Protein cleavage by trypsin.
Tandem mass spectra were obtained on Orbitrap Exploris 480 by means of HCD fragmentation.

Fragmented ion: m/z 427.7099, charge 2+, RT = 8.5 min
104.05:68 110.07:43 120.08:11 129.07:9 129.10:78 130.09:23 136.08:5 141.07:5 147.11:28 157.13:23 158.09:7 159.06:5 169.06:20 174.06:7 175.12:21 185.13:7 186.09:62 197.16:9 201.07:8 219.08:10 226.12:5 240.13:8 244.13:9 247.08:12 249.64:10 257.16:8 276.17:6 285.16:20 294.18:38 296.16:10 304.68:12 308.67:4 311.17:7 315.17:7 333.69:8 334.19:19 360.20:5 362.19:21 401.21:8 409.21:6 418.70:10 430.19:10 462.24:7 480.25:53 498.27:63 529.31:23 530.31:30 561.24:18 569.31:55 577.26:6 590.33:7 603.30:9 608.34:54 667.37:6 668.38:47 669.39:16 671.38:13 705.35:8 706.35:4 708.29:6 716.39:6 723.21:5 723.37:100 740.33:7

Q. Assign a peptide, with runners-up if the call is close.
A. MDKGEFK [confident, 99%]

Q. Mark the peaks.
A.
104.05	imm M
120.08	imm F
129.10	y1-18
130.09	y1-17
147.11	y1
219.08	a2
244.13	internal-DK
247.08	b2
276.17	y2-18
294.18	y2
296.16	y5-17^2
304.68	y5^2
315.17	internal-KGE
362.19	y6^2
430.19	internal-DKGE
462.24	y4-18
480.25	y4
561.24	b5
590.33	y5-18
608.34	y5
705.35	y6-18
706.35	y6-17
723.37	y6